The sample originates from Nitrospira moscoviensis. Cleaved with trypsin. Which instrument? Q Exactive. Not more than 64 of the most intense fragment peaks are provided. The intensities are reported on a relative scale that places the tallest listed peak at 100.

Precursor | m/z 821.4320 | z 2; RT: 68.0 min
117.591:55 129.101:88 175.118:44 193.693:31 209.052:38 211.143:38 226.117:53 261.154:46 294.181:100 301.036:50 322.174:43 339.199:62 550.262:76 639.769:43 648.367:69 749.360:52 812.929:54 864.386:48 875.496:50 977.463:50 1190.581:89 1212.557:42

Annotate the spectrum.
y1-H2O = 129.101, int PI = 211.143, b2 = 226.117, y2 = 261.154, b3-NH3 = 322.174, b3 = 339.199, y5 = 550.262, b6-NH3 = 648.367, y7 = 749.360, precursor-NH3^2+ = 812.929, y8 = 864.386, b8-H2O = 875.496, y9 = 977.463, y11 = 1190.581

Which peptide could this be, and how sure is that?
- QPILNVLDAQTGMNK | high, 99%

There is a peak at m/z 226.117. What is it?
For m/z 226.117, the assignment is b2: the first 2 residues (QP), charge 1+.